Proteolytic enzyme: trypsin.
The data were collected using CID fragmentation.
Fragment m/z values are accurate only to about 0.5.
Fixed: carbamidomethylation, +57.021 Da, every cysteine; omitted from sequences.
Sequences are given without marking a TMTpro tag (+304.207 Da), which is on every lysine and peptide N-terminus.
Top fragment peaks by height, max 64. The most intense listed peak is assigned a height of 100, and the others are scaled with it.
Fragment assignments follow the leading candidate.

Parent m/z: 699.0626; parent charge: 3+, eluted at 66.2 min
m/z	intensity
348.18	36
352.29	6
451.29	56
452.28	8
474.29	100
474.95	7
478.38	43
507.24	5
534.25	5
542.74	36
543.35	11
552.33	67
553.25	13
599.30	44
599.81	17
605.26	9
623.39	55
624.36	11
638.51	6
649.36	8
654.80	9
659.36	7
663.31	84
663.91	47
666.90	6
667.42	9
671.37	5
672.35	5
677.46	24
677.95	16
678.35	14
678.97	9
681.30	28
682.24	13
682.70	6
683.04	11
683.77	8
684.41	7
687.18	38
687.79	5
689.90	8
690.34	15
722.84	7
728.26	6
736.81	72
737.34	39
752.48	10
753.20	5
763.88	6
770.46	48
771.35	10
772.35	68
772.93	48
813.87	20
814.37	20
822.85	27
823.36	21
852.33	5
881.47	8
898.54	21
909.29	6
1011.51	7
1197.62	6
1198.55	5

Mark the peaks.
y1+: 451.29
y1+ 13C: 452.28
b7++: 507.24
b8++: 542.74
y2+: 552.33
y2+ 13C: 553.25
b9++: 599.30
y3+: 623.39
y3+ 13C: 624.36
b10-NH3++ or b10-H2O++: 654.80
b10++: 663.31
y10++: 683.77
b11++: 736.81
y4-H2O+: 752.48
y4+: 770.46
y4+ 13C: 771.35
b12++: 772.35
b13++: 822.85
y5-NH3+: 881.47
y5+: 898.54
y6+: 1011.51
b9+: 1197.62
b9+ 13C: 1198.55

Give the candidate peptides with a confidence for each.
DHATLNGALQFATK
Confidence in the match: 99%

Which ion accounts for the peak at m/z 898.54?
The peak at m/z 898.54 comes from y5+, that is, the last 5 residues (QFATK), charge 1+.

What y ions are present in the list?
y1, y2, y3, y4, y5, y6 and y10.

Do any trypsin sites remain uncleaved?
None present.

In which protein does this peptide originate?
DDB1- and CUL4-associated factor 16 (DCAF16, Q9NXF7), residues 137 to 150.